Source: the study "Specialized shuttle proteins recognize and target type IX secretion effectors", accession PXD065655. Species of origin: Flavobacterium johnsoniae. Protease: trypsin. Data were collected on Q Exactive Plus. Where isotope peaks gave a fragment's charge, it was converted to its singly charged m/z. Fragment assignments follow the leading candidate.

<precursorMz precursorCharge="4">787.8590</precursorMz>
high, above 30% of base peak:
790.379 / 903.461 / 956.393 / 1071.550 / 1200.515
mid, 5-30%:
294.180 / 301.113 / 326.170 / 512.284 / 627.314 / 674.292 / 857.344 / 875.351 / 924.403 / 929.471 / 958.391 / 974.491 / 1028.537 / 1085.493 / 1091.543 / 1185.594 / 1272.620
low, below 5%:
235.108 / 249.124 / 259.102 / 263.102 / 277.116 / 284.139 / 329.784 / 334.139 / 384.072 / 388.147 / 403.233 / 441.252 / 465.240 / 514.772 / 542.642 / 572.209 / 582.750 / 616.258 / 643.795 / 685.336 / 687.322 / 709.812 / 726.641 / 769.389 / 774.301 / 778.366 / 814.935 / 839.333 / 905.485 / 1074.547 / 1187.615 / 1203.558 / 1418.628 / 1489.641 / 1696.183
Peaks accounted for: y(2) (294.180), y(3) (441.252), y(4) (512.284), y(5) (627.314), y(6) (790.379), y(7) (903.461), y(8) (974.491), y(9) (1071.550), y(10) (1185.594), y(11) (1272.620), b(2) (277.116), b(7) (774.301), b(8) (875.351), b(10) (1085.493), b(11) (1200.515), b(12)(2+) (674.292), b(13) (1418.628), b(13)(2+) (709.812), b(14) (1489.641), y(14)-NH3(2+) (778.366), b(8)-H2O (857.344), a(2) (249.124), internal DF-CO (235.108), internal DF (263.102), internal N(deam)GQ (301.113), internal PID (326.170), internal DFA (334.139), internal SN(deam)GQ (388.147)
Candidates: {"FEDSHGTTPIDFAASN(deam)GQSNPALYDAFFK": "more likely than not, 70%", "FEDSHGTTPIDFAASNGQSNPALYDAFFK with an M+1 precursor": "less likely, 15%"}
From protein: Ankyrin (Fjoh_4067, A5FCJ6)
Position in protein: 120-148
Protein's organism: Flavobacterium johnsoniae